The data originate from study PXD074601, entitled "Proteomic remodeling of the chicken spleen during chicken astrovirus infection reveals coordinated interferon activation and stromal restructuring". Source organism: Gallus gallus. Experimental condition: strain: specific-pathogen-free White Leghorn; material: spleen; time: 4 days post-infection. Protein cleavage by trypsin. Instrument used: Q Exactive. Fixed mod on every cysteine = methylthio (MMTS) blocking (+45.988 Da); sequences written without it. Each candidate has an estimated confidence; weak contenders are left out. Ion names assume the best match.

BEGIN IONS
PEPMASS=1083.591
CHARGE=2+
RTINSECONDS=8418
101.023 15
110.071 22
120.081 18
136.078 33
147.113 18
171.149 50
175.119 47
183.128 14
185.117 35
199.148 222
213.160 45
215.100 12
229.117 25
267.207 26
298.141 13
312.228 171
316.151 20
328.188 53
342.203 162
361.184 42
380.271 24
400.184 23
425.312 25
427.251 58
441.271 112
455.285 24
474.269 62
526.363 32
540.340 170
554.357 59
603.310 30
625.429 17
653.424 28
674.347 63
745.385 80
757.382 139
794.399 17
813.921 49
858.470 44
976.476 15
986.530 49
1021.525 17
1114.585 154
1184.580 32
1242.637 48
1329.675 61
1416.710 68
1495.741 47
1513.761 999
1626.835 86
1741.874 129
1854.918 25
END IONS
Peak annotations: 171.149 -> a2 | 175.119 -> y1 | 213.160 -> int(VL) | 229.117 -> int(LD) | 312.228 -> b3 | 342.203 -> int(LLD) | 361.184 -> y3 | 400.184 -> int(PSSQ) | 425.312 -> b4 | 441.271 -> int(VLLD) | 455.285 -> int(LLDL) | 474.269 -> y4 | 540.340 -> b5 | 603.310 -> y5 | 625.429 -> a6 | 653.424 -> b6 | 674.347 -> y6 | 745.385 -> y7 | 757.382 -> y15++ | 813.921 -> y16++ | 858.470 -> y8 | 986.530 -> y9 | 1114.585 -> y11 | 1242.637 -> y12 | 1329.675 -> y13 | 1416.710 -> y14 | 1495.741 -> y15-H2O | 1513.761 -> y15 | 1626.835 -> y16 | 1741.874 -> y17
Best candidate: VVLLDLPSSQGAQLAAELGER - 99%
Mods: none
Formula: C94H160N26O32
Calculated monoisotopic mass: 2165.1692 Da
Matched intensity: 80%
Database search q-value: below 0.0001
Protein: 3-hydroxyacyl-CoA dehydrogenase type-2 (HSD17B10, A0A8V0X2T8)
Position in protein: 197-217
Precursor neutral mass: 2165.167 Da
Order not shown by the fragments: V1-L3, G11-A12, G19-E20